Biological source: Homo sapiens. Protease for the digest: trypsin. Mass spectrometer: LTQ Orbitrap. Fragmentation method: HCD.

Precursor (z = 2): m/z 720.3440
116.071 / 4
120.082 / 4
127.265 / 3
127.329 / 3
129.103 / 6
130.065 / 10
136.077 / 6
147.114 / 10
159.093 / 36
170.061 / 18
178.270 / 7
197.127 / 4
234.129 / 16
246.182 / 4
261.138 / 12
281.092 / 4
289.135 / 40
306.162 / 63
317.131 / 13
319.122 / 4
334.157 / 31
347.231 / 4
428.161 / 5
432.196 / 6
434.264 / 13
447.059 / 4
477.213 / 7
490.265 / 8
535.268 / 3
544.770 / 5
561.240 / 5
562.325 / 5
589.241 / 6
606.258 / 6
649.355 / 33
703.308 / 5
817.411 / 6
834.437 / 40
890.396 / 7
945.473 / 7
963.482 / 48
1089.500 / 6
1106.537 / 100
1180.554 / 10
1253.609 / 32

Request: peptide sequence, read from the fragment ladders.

In neutral form, the 2+ precursor at m/z 720.3440 has a mass of 1438.673 Da.

y ions, from the C-terminus, starting at water plus a proton (19.018):
y1 147.114: +128.096 = K
y2 246.182: +99.068 = V
y3 347.231: +101.049 = T
y4 434.264: +87.033 = S
y5 562.325: +128.061 = Q
y6 649.355: +87.030 = S
y8 834.437: +185.082 = a gap, perhaps A + N, or G + Q
y9 963.482: +129.045 = E
y10 1106.537: +143.055 = E(+14.02)
y11 1253.609: +147.072 = F
Subtracting the last y ion from MH+: 186.07 = W

b-ion ladder, read starting at the N-terminus, from a single proton (1.007):
b2 334.157: +333.150 = a gap, perhaps F + W
b3 477.213: +143.056 = E(+14.02)
b4 606.258: +129.045 = E

These singly charged ions give only part of the sequence: WFE(me)E{185.082}SQSTVK.

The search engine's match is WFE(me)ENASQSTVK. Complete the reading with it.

- NA: calculated 185.080, observed 185.082
The peptide's calculated mass is 1438.673 Da.

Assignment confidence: 90%
Assigned peaks:
120.082,F immonium
129.103,y(1)-18
147.114,y(1)
159.093,W immonium
246.182,y(2)
306.162,a(2)
334.157,b(2)
347.231,y(3)
434.264,y(4)
477.213,b(3)
544.770,y(10)-18^2+
562.325,y(5)
606.258,b(4)
649.355,y(6)
817.411,y(8)-17
834.437,y(8)
945.473,y(9)-18
963.482,y(9)
1106.537,y(10)
1253.609,y(11)